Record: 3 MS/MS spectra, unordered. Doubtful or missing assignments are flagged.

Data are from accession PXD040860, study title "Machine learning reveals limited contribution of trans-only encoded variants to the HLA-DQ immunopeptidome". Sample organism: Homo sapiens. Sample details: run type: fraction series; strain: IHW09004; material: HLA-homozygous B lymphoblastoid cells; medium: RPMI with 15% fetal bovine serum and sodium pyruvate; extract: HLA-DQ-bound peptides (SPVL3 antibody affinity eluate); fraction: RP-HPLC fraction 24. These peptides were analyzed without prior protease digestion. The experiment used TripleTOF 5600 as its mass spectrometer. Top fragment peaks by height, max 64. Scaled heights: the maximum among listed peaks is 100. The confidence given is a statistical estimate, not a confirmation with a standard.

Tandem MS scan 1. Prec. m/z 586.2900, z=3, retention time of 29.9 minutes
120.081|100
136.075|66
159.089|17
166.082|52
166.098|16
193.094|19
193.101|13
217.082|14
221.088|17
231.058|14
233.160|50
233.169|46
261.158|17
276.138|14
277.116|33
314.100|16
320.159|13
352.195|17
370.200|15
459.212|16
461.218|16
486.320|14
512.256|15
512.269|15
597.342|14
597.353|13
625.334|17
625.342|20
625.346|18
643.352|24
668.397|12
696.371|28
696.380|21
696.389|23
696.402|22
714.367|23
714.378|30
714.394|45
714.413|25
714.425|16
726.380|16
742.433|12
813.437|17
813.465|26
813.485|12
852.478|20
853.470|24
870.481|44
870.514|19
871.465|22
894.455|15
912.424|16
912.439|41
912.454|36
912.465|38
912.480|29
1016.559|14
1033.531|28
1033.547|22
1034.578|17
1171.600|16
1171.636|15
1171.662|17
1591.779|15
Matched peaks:
- immonium F, 120.081
- immonium Y, 136.075
- y1, 166.082
- y2-H2O, 276.138
- y2-NH3, 277.116
- int VGY, 320.159
- b4-H2O, 512.256
- b5-H2O, 625.346
- b5, 643.352
- b6-H2O, 696.380
- b6, 714.394
- b7, 813.465
- b8-H2O, 852.478
- b8-NH3, 853.470
- b8, 870.481
- b9, 1033.547
- b14, 1591.779
Candidate sequences:
#1 EPRFIAVGYVDDTQF 0.90
Theoretical neutral mass: 1755.8468 Da; Neutral mass: 1755.848 Da; Residues whose order the peaks leave open: E1-I5, V10-Q14

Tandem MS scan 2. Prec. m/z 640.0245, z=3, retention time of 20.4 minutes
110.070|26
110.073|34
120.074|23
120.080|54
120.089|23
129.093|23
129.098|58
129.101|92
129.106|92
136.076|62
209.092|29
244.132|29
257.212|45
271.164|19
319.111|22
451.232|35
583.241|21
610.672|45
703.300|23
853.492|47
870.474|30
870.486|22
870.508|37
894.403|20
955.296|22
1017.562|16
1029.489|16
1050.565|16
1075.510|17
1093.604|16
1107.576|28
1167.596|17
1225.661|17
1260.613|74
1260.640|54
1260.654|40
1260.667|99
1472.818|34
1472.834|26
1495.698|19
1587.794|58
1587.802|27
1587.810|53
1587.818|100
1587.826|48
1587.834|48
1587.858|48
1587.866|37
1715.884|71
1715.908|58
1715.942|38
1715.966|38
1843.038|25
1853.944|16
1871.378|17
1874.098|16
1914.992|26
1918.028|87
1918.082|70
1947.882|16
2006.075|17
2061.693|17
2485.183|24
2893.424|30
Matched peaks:
- immonium F, 120.080
- y5-H2O++, 271.164
- b7, 870.486
- b8, 1017.562
- b10, 1260.640
- b12, 1472.818
- b13, 1587.826
- b14, 1715.908
- precursor, 1918.028
Candidate sequences:
#1 KSRRNLDFQDVLDKLA 0.90
Theoretical neutral mass: 1917.0432 Da; Neutral mass: 1917.052 Da; Residues whose order the peaks leave open: K1-D7, Q9-D10, V11-L12, L15-A16

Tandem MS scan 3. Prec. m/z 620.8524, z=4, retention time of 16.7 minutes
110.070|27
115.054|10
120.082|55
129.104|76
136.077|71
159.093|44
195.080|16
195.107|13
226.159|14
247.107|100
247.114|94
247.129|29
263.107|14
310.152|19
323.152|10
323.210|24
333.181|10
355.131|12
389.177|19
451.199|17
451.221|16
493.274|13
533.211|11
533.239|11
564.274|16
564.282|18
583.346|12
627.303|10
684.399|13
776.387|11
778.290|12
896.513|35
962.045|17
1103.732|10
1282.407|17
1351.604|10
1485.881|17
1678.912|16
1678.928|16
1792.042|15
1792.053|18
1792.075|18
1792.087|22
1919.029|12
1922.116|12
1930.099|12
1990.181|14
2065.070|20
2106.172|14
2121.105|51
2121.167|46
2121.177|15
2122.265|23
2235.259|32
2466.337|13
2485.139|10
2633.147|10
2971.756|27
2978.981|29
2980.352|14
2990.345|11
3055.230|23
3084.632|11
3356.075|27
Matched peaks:
- b2, 226.159
- b3, 323.210
- b10++, 583.346
- b12++, 684.399
- b16++, 896.513
- b17++, 962.045
- b15, 1678.928
- b16, 1792.042
- b20, 2235.259
Candidate sequences:
#1 KPPKPVSKM(ox)RMATPLLMQALPM-(amid) 0.75
#2 KPPKPVSKMRM(ox)ATPLLMQALPM-(amid) 0.10
The site of the modification is ambiguous.
Neutral mass: 2479.380 Da